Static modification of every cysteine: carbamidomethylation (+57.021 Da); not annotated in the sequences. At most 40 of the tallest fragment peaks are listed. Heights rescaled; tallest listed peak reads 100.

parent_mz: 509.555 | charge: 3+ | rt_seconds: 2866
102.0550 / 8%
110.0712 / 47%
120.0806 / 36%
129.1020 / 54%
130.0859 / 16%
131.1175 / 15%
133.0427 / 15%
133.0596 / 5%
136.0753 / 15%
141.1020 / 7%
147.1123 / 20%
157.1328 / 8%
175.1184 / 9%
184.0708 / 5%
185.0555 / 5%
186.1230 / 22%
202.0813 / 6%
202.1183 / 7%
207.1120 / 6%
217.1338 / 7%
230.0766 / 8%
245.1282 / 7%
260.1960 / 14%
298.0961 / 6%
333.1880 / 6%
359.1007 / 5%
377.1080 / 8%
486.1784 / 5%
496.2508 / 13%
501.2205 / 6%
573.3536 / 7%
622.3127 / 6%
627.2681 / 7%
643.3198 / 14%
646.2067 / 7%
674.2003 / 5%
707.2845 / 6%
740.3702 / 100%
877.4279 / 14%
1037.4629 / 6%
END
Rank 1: ICSECHPFYTGR (0.99)
Mods: only the fixed ones | Monoisotopic mass: 1525.6442 Da | Intensity explained: 56% | Cleavages seen: 9 of 11 | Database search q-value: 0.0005 | From protein: Large ribosomal subunit protein bL31 (rpmE, Q03223) | Residues: 35-46 | Protein's organism: Bacillus subtilis | Measured neutral mass: 1525.643 Da | Order taken from the database: S3-E4, T10-G11
Peak identities:
* 175.1184 = y1
* 333.1880 = y3
* 496.2508 = y4
* 643.3198 = y5
* 740.3702 = y6
* 877.4279 = y7
* 1037.4629 = y8
* 627.2681 = y10 2+
* 707.2845 = y11 2+
* 217.1338 = internal PF-CO
* 245.1282 = internal PF
* 298.0961 = internal CH
* 102.0550 = imm. E
* 110.0712 = imm. H
* 120.0806 = imm. F
* 133.0427 = imm. C(cam)
* 136.0753 = imm. Y

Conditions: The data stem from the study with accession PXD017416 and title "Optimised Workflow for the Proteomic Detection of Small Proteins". Source organism: Bacillus subtilis subsp. subtilis str. 168. For digestion, trypsin was used. The spectra were recorded with HCD fragmentation.